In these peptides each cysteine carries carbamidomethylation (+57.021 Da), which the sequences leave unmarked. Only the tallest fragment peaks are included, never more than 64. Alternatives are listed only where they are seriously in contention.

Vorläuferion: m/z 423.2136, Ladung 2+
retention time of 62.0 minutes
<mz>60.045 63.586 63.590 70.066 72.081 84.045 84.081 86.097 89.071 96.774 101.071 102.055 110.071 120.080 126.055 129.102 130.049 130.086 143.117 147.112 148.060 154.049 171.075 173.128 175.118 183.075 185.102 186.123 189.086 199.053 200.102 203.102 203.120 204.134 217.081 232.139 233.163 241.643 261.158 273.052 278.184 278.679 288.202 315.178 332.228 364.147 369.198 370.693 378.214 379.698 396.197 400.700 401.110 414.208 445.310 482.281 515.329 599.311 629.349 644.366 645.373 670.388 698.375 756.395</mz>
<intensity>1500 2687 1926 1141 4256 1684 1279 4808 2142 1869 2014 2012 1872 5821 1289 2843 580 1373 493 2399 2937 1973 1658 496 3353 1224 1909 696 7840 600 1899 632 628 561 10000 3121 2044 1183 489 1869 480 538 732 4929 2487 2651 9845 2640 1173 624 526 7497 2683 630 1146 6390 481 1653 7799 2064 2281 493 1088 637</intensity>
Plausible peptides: {"SEFIHGR": 0.90}
Modifications: none
Formula: C37H56N12O11
Share of listed intensity explained: 54%
Backbone bonds with an ion: 6 of 6
Measured neutral mass: 844.413 Da
Ions assigned: 60.045 is a1+; 84.045 is imm E-H2O; 86.097 is imm L/I; 102.055 is imm E; 110.071 is imm H; 120.080 is imm F; 175.118 is y1+; 189.086 is a2+; 217.081 is b2+; 232.139 is y2+; 233.163 is internal FI-CO; 241.643 is y4++; 261.158 is internal FI; 315.178 is y5++; 364.147 is b3+; 369.198 is y3+; 370.693 is y6-H2O++; 379.698 is y6++; 414.208 is p-H2O++; 482.281 is y4+; 629.349 is y5+

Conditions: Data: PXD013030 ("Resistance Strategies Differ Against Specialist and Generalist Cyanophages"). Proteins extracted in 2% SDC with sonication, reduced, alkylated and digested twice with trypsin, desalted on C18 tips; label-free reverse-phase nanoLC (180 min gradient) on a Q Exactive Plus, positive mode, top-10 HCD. The sample: organism: Synechococcus; treatment: cyanophage infection. Protein digestion was performed with trypsin. For these spectra the fragmentation method was HCD.